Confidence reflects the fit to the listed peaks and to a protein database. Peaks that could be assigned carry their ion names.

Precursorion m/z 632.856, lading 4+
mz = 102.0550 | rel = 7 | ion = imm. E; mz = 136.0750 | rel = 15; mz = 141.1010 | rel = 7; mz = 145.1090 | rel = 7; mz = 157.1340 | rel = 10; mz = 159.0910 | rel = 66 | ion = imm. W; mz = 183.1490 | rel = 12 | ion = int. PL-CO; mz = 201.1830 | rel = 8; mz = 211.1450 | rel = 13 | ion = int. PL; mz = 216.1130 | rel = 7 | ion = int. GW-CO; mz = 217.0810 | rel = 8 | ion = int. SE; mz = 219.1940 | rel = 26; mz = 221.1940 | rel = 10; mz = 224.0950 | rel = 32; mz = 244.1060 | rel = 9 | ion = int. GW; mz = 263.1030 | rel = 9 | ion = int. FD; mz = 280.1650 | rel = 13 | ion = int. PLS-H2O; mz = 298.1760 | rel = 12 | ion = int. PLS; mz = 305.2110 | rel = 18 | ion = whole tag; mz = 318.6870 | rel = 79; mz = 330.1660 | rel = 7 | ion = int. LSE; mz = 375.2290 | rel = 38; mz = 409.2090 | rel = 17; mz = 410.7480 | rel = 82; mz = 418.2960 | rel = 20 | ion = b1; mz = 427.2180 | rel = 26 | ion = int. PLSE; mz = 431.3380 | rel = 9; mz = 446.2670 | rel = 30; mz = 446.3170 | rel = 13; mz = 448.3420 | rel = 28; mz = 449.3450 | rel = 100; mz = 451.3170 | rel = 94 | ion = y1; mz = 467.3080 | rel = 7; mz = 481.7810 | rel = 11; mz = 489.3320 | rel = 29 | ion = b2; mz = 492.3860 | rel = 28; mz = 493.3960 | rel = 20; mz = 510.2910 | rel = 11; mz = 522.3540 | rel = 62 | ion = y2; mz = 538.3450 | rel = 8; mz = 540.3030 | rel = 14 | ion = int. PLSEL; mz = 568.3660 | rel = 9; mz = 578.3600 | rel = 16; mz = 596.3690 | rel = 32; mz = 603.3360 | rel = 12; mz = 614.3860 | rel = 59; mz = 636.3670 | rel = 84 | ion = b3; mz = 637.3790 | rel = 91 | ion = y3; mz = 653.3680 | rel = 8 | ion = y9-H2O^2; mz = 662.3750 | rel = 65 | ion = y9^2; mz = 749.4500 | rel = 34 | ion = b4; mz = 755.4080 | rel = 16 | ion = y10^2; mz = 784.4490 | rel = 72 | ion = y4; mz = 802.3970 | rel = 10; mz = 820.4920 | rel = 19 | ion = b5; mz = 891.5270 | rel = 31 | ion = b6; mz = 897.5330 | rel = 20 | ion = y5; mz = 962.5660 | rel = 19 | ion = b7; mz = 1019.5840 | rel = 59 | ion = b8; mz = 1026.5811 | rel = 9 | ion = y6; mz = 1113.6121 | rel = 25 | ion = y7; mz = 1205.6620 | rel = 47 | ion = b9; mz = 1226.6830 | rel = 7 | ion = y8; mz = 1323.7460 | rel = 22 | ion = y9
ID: (+304.21)-LAM(+15.99)LAAAGWPLSELFDAK(+304.21)
Est. probability: 0.99
Modified residues: an iTRAQ 8-plex tag on the N-terminus, oxidation on M3 and an iTRAQ 8-plex tag on K18
Chemical formula: C103[13C]14H186N26[15N]2O31S
Theoretical neutral mass: 2527.3970 Da
Share of listed intensity explained: 59%
Backbone bonds with an ion: 17 of 17
Protein's organism: Phaeodactylum tricornutum
Neutral mass: 2527.395 Da
Stretches of unproven order: none

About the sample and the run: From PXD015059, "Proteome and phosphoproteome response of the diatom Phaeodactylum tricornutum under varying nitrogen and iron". Source species: Phaeodactylum tricornutum. Recorded for this sample: material: cells. The proteins had been digested by trypsin. Mass spectrometer: LTQ Orbitrap Velos.